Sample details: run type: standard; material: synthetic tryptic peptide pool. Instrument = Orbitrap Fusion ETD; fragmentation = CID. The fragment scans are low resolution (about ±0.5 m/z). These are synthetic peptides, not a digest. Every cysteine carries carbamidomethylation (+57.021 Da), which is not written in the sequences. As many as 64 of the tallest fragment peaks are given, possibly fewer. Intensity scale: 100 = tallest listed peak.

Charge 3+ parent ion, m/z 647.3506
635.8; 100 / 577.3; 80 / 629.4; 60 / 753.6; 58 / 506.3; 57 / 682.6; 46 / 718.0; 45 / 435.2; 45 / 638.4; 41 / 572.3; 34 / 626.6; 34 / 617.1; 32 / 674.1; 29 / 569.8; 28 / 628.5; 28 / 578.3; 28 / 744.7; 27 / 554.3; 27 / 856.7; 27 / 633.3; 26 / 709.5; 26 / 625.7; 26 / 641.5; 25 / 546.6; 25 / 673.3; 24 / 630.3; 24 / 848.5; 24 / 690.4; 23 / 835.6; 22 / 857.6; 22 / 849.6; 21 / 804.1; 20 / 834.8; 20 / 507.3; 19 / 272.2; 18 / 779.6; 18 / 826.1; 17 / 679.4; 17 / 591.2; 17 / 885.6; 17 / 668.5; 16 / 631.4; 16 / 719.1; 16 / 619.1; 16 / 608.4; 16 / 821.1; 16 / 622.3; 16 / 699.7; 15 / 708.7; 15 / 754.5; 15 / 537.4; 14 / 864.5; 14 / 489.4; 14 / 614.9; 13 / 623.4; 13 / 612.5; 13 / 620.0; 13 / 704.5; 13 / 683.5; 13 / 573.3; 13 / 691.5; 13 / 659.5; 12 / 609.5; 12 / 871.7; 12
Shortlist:
#1 PFHLLAGLQDGTLAAYPR [99%]
Molecular formula: C90H138N24O24; Monoisotopic mass: 1939.0316 Da; Mass error: -0.8 ppm; Backbone bonds with an ion: 7 of 17; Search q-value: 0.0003; Measured neutral mass: 1939.030 Da; Order not fixed by the main ion series: P1-L5, G7-T12, P17-R18
Fragment assignments: {"577.3": "y5", "753.6": "b15^2", "506.3": "y4", "682.6": "b13^2", "718.0": "b14^2", "435.2": "y3", "578.3": "y5 isotope", "641.5": "precursor-H2O^3", "546.6": "y10^2 or b10^2", "848.5": "y8 or y16^2", "690.4": "y6", "507.3": "y4 isotope", "272.2": "y2", "679.4": "b6", "608.4": "b5", "691.5": "y6 isotope"}